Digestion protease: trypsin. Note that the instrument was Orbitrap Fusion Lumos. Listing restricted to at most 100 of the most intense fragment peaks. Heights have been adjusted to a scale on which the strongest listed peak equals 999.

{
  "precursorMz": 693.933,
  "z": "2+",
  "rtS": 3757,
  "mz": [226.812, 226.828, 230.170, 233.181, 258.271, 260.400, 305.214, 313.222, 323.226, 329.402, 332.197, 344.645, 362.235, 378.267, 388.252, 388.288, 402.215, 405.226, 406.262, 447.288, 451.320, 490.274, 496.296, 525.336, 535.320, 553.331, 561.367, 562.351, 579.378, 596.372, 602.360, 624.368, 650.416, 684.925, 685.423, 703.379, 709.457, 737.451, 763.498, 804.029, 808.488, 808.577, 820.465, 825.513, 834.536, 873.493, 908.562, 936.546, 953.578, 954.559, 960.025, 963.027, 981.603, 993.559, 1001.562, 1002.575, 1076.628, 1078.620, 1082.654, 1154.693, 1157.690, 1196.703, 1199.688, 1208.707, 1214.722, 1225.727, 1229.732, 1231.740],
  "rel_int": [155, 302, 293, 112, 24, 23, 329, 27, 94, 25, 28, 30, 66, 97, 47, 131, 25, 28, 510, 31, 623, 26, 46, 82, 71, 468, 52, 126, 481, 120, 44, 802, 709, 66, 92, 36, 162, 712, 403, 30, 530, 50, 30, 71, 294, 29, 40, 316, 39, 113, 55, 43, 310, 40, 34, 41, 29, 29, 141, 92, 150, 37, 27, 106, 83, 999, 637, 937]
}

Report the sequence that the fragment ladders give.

The precursor at m/z 693.933, charge 2+, has a neutral mass of 1385.851 Da.

The y-ion series, read from the C-terminus, with a start of 19.018 (water plus a proton):
y1 451.320: +432.302 = K(+304.21)
y2 579.378: +128.058 = Q
y3 650.416: +71.038 = A
y4 763.498: +113.082 = L/I
y5 834.536: +71.038 = A
y6 981.603: +147.067 = F
The last y ion falls 405.26 short of MH+, which corresponds to T with the terminal +304.21

b ions, from the N-terminus, starting at a proton (1.007):
b1 406.262: +405.255 = T with the terminal +304.21
b2 553.331: +147.069 = F
b3 624.368: +71.037 = A
b4 737.451: +113.083 = L/I
b5 808.488: +71.037 = A
b6 936.546: +128.058 = Q
Last b -> MH+ - H2O (whole peptide): 432.30 = K(+304.21)

The sequence assigned to this spectrum is [TMTpro]-TFALAQK[TMTpro], and its computed mass is 1385.853 Da. The mass differences alone cannot distinguish L from I.

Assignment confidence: 0.99
Peak assignments: {"b3": 624.368, "b4": 737.451, "y3": 650.416, "y1": 451.320, "b5": 808.488, "b1": 406.262, "y2": 579.378, "b2": 553.331, "y4": 763.498, "whole tag": 305.214, "b6": 936.546, "y6": 981.603, "y5": 834.536, "a4": 709.457, "y2-NH3": 562.351, "a3": 596.372, "a1": 378.267, "p-NH3 2+": 685.423, "a2": 525.336, "b2-H2O": 535.320, "p-H2O 2+": 684.925, "y2-H2O": 561.367, "int(FAL)": 332.197}